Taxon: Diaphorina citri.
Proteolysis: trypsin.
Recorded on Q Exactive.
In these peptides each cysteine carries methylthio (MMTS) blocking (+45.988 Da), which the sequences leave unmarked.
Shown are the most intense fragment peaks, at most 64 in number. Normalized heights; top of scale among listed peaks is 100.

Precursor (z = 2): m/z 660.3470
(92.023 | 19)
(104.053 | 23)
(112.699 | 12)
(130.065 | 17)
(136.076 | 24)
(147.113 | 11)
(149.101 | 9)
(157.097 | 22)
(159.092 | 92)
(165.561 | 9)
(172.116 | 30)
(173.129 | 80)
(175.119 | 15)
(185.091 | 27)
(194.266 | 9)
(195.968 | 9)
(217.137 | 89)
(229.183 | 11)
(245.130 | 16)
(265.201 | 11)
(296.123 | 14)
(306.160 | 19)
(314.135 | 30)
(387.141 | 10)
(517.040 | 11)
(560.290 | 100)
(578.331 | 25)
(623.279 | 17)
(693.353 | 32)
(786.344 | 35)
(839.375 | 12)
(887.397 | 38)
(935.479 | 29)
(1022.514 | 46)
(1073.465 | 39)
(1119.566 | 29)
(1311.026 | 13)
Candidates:
- SIPSEIDGFQVK, probability 0.99
PTMs: none
Formula: C59H94N14O20
Monoisotopic mass: 1318.6769 Da
Cleavages seen: 6 of 11
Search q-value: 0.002
Source protein: LOW QUALITY PROTEIN: complement component 1 Q subcomponent-binding protein, mitochondrial (LOC103510846, A0A1S3D3Y4)
Organism: Diaphorina citri
Stretches of unproven order: S1-I2, E5-I6, G8-V11
Peak labels:
- 560.290: y10++
- 173.129: a2
- 1022.514: y9
- 693.353: y6
- 314.135: int(PSE)
- 1119.566: y10
- 935.479: y8
- 578.331: y5
- 296.123: int(PSE-H2O)
- 147.113: y1
Probable co-eluting peptide: MIWTYTSEMR/2 at m/z 659.30, with y1 175.119, b2 245.130, y2 306.160, y5 623.279, y6 786.344, y7 887.397, y8 1073.465